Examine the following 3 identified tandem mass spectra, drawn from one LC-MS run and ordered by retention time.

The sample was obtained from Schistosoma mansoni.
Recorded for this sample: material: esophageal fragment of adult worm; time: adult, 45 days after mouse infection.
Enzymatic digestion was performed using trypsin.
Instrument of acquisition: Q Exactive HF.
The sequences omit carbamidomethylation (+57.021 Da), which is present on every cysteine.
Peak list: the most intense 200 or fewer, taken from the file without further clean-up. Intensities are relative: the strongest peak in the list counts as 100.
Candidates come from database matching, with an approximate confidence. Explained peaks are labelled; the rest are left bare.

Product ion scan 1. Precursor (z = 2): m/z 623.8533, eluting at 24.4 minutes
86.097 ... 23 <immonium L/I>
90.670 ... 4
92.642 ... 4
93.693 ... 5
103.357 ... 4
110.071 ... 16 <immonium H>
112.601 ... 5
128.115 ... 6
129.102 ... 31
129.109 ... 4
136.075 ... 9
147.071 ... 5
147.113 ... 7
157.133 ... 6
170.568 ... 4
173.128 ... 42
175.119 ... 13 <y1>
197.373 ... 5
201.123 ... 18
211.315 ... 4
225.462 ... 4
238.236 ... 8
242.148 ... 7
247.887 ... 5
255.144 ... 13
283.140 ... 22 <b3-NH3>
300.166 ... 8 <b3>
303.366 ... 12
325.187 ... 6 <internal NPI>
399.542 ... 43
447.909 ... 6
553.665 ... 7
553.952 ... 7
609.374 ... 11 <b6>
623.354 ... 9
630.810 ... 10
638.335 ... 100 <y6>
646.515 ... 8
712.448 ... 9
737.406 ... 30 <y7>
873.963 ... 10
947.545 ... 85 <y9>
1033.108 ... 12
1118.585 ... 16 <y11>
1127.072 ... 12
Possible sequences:
#1 KGNPIVPHTAGR 90%
Theoretical neutral mass: 1245.6942 Da | Error: -1.7 ppm | Cleavages seen: 5 of 11 | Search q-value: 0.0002 | Organism: Schistosoma mansoni

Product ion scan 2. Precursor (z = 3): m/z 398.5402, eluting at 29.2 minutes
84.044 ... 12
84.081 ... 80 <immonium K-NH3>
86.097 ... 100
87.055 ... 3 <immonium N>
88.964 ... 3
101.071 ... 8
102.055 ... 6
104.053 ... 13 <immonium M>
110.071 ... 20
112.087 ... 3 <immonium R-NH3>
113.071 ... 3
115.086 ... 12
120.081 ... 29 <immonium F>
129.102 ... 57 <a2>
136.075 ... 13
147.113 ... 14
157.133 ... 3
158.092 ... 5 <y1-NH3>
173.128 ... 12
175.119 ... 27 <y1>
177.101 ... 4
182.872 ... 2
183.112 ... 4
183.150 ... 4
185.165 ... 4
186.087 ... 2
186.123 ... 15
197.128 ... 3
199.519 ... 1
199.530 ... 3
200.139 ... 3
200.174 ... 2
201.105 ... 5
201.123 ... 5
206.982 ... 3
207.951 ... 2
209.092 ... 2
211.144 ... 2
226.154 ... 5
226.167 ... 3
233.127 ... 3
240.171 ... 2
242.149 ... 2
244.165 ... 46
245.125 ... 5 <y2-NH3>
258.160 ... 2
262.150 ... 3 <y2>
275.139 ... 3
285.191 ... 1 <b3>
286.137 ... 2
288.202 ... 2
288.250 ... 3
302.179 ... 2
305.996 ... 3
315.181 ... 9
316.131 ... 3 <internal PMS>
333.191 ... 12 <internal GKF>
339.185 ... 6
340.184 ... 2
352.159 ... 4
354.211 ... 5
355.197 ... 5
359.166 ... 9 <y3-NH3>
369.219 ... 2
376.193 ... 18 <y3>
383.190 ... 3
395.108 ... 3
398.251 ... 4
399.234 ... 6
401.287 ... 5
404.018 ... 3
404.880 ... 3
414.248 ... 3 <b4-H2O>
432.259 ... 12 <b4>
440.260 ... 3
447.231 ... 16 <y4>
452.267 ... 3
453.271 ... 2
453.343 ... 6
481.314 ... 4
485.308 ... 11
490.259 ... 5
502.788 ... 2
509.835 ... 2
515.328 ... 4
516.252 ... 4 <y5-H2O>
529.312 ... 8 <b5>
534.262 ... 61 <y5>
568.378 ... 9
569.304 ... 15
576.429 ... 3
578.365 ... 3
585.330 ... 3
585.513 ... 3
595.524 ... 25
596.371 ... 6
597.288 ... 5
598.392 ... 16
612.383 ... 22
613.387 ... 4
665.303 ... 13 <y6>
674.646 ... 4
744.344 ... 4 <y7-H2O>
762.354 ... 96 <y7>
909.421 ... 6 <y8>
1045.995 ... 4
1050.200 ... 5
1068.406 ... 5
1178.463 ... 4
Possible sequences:
#1 VGKFPMSANSR 99%
Theoretical neutral mass: 1192.6023 Da | Error: -2.9 ppm | Cleavages seen: 8 of 10 | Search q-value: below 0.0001 | Organism: Schistosoma mansoni

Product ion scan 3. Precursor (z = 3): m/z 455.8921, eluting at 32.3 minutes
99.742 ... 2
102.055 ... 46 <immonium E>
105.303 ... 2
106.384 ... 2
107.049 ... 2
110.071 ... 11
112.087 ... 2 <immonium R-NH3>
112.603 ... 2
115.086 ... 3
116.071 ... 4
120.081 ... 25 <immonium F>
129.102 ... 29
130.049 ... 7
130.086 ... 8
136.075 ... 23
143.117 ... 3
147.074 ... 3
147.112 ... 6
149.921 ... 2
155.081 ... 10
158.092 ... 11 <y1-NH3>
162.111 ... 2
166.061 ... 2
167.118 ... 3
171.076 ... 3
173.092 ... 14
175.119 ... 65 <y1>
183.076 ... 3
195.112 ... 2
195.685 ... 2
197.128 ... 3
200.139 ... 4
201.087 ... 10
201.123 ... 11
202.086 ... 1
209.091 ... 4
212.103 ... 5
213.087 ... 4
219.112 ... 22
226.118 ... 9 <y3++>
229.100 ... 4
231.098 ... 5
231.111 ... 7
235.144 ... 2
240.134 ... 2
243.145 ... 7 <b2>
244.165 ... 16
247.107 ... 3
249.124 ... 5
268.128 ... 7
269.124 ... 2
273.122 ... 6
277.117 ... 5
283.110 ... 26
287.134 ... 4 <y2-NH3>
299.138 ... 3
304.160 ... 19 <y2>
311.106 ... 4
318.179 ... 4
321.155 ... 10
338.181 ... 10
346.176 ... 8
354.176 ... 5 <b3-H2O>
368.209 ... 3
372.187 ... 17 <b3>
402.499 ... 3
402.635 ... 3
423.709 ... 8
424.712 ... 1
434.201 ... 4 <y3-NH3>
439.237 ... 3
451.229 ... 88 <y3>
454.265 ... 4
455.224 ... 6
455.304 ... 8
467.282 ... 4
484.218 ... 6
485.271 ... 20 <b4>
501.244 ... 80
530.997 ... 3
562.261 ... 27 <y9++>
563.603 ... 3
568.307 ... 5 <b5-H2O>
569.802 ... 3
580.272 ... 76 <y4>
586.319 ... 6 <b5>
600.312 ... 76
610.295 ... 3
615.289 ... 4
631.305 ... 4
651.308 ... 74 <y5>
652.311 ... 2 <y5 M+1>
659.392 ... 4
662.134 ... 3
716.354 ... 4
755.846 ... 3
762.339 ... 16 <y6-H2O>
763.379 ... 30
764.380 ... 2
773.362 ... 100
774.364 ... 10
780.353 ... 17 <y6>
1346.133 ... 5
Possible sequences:
#1 NKELTEAEFER 99%
Theoretical neutral mass: 1364.6572 Da | Error: -2.0 ppm | Cleavages seen: 9 of 10 | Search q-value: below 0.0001 | Organism: Schistosoma mansoni